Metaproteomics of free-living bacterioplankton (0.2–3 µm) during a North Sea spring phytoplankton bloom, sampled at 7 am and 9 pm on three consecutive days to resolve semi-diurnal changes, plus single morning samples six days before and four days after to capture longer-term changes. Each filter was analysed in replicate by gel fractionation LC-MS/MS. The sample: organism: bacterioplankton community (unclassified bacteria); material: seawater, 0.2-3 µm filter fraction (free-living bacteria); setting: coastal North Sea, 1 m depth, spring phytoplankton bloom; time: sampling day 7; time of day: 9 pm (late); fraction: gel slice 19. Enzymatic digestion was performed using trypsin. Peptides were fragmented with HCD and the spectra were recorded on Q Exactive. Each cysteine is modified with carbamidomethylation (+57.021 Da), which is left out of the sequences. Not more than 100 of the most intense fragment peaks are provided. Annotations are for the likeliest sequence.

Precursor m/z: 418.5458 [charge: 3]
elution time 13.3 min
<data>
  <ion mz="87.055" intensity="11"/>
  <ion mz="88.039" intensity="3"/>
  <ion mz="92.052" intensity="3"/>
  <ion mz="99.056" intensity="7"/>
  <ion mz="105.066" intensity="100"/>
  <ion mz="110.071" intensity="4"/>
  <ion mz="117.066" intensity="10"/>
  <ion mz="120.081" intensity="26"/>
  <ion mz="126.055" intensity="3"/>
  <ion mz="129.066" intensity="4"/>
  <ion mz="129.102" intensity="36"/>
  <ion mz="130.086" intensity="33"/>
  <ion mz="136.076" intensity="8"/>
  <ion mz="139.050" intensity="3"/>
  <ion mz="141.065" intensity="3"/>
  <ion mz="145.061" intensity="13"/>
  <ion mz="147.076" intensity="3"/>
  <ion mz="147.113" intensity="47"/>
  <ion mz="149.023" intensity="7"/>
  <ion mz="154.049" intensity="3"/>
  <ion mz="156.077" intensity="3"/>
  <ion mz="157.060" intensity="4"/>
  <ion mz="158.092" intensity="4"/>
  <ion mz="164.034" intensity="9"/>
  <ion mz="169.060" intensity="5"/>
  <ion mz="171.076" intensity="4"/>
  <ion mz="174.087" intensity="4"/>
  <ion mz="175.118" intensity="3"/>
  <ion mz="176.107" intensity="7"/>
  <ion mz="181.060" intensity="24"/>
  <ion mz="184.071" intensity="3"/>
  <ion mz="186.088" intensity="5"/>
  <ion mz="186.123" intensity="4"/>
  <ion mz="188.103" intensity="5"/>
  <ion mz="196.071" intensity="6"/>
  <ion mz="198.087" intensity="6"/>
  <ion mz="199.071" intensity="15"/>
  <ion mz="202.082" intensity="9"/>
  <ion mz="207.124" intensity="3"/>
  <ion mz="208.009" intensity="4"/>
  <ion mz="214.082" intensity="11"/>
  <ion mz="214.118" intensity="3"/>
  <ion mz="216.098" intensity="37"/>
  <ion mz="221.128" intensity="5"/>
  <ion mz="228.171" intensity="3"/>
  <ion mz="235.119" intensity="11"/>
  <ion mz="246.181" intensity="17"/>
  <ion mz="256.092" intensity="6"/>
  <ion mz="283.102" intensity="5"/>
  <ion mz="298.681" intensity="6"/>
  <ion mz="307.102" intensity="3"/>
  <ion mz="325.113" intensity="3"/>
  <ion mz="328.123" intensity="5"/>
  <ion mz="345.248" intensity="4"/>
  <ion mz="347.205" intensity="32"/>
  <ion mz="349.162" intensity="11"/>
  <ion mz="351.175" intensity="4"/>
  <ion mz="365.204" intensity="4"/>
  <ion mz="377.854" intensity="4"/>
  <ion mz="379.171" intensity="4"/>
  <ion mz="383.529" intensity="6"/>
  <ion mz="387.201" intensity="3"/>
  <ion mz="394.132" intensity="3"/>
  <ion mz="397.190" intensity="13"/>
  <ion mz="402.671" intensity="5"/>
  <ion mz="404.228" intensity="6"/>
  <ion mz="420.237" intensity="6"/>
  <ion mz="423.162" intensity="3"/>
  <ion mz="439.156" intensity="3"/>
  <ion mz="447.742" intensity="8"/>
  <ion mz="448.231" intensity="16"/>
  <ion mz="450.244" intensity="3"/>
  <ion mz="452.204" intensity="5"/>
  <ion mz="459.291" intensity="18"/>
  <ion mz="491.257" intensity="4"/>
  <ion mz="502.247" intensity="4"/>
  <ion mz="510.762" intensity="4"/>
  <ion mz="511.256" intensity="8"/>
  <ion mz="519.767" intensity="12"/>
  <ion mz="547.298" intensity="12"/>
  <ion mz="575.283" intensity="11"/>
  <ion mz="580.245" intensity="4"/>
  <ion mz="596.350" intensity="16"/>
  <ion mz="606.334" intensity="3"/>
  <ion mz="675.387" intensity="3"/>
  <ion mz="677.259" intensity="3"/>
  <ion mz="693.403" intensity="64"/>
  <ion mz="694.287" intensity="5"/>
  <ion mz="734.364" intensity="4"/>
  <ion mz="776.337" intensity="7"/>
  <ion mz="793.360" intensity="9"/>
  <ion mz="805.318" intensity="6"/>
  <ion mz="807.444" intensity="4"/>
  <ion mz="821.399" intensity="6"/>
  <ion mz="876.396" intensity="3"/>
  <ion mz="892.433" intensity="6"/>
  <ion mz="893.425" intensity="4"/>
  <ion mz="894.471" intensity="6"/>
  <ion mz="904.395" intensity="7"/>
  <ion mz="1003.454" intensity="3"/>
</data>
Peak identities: 147.113 -> y1 +K, 246.181 -> y2 +V, 345.248 -> y3 +V, 459.291 -> y4 +N, 596.350 -> y5 +H, 298.681 -> y5++, 693.403 -> y6 +P, 347.205 -> y6++, 807.444 -> y7 +N, 404.228 -> y7++, 894.471 -> y8 +S, 447.742 -> y8++, 491.257 -> y9++ +S, 519.767 -> y10++ +G, 216.098 -> b2 +SQ, 129.102 -> y1-H2O, 130.086 -> y1-NH3, 228.171 -> y2-H2O, 510.762 -> y10-H2O++, 511.256 -> y10-NH3++, 575.283 -> y11-NH3++, 198.087 -> b2-H2O, 199.071 -> b2-NH3, 256.092 -> b3-NH3, 188.103 -> a2, 349.162 -> int. NPH, 351.175 -> int. HNV, 448.231 -> int. PHNV, 450.244 -> int. HNVV, 547.298 -> int. PHNVV, 87.055 -> immonium N, 110.071 -> immonium H
Call: SQGSSNPHNVVK
Confidence: 99%
Also possible: none found
Modified residues: none
Molecular formula: C51H84N18O19
Theoretical neutral mass: 1252.6160 Da
Bonds covered: 10 of 11